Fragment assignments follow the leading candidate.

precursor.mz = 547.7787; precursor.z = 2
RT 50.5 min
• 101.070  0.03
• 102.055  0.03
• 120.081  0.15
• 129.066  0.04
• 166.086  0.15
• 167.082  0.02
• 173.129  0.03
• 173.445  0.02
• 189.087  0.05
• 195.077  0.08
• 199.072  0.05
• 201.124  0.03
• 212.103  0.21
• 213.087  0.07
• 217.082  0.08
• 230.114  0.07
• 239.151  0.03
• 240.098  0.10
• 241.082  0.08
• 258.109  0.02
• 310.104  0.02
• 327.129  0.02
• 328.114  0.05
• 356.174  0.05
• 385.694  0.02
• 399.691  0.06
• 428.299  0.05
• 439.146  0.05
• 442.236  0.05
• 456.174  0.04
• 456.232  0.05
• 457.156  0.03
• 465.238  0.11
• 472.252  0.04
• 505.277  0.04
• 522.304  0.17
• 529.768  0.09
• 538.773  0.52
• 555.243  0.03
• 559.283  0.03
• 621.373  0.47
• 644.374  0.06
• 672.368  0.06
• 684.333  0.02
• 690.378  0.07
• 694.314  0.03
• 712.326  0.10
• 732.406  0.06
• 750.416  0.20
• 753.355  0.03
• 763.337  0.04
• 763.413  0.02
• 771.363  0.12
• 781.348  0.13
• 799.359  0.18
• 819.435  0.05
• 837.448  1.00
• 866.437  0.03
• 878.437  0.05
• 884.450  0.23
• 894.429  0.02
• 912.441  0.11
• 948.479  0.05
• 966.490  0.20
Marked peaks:
* 166.086 = y(1) +F
* 522.304 = y(4) +RSL
* 621.373 = y(5) +V
* 750.416 = y(6) +E
* 837.448 = y(7) +S
* 966.490 = y(8) +E
* 258.109 = b(2) +QE
* 465.238 = b(8)²⁺
* 505.277 = y(4)-NH3
* 732.406 = y(6)-H2O
* 819.435 = y(7)-H2O
* 948.479 = y(8)-H2O
* 240.098 = b(2)-H2O
* 241.082 = b(2)-NH3
* 327.129 = b(3)-H2O
* 328.114 = b(3)-NH3
* 456.174 = b(4)-H2O
* 457.156 = b(4)-NH3
* 555.243 = b(5)-H2O
* 712.326 = b(6)-NH3
* 356.174 = b(6)-H2O²⁺
* 799.359 = b(7)-NH3
* 399.691 = b(7)-H2O²⁺
* 912.441 = b(8)-NH3
* 456.232 = b(8)-H2O²⁺
* 101.070 = a(1)
* 230.114 = a(2)
* 538.773 = precursor-H2O²⁺
* 173.129 = int(SL-CO)
* 189.087 = int(ES-CO)
* 199.072 = int(ES-H2O)
* 201.124 = int(SL)
* 217.082 = int(ES)
* 472.252 = int(SEVR)
* 102.055 = immonium E
* 120.081 = immonium F
Top hit: QESEVRSLF [very strong, 99%]
Share of listed intensity explained: 73%; Bonds covered: 6 of 8; From protein: Dehydrogenase/reductase SDR family member 1 (DHRS1, Q96LJ7); Protein positions: 67-75; Observed mass: 1093.543 Da; Residues whose order the peaks leave open: R6-L8

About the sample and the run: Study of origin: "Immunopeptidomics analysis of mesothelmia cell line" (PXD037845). Organism(s): Homo sapiens. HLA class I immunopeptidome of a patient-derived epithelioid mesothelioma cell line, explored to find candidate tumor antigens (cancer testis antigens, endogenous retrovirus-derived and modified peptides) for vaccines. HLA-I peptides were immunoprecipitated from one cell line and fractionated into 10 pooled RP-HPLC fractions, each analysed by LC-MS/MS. Prep note: protease digestion skipped. The instrument in this experiment was Orbitrap Fusion.